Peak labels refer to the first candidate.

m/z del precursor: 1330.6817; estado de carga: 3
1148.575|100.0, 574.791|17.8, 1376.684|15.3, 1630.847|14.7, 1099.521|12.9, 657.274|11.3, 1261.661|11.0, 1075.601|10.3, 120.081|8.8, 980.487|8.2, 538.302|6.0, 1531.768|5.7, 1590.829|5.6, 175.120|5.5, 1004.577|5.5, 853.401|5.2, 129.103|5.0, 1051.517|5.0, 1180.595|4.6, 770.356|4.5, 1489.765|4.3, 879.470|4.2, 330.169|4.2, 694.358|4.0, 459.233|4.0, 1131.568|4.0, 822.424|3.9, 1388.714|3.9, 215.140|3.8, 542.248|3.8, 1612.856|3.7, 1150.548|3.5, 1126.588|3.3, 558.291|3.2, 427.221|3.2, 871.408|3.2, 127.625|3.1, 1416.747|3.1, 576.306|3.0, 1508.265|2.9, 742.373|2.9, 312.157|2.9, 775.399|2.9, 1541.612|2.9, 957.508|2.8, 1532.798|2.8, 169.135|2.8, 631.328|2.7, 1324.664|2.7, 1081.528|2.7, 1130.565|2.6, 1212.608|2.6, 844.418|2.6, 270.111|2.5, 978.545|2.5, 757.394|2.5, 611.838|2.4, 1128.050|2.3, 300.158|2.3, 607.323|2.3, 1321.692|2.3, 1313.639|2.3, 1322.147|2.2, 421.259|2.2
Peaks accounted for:
120.081 → F immonium
175.120 → y1
215.140 → a2
312.157 → b3-H2O
330.169 → b3
421.259 → y3
427.221 → PTLD internal
459.233 → b4-H2O
542.248 → PTLDD internal
558.291 → b5-H2O
574.791 → y11(2+)
576.306 → b5
607.323 → y5
631.328 → y12(2+)
657.274 → PTLDDD internal
694.358 → y6
757.394 → b7-H2O
775.399 → b7
822.424 → y7
844.418 → b8-H2O
957.508 → b9-H2O
980.487 → y9
1051.517 → y10
1081.528 → y20(2+)
1130.565 → y11-H2O
1131.568 → y11-NH3
1148.575 → y11
1180.595 → y22(2+)
1261.661 → y12
1324.664 → precursor-H2O(3+)
1376.684 → y13
1416.747 → b13
1489.765 → y14
1508.265 → y28(2+)
1531.768 → b14
1590.829 → y15
1612.856 → b15-H2O
1630.847 → b15
Possible sequences:
  EISFVQASLGDRIDVPTLDDDITLDIPAGTQSGEVFR | 0.99
Modified residues: none; Precursor mass error: +8.2 ppm; Bond coverage: 20 of 36; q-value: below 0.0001; From protein: Chaperone protein DnaJ (dnaJ, Q725M6); Location: 274-310

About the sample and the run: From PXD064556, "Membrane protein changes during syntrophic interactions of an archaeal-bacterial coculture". Species in the dataset: Nitratidesulfovibrio vulgaris str. Hildenborough and Methanococcus maripaludis S2. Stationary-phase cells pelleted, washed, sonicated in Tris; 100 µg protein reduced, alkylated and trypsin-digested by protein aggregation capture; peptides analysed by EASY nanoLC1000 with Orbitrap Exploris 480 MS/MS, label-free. Recorded for this sample: material: whole cells; medium: CCMA medium, anaerobic, 37 °C; time: stationary phase. The digesting enzyme was trypsin. Which instrument and fragmentation? Orbitrap Exploris 480 and HCD.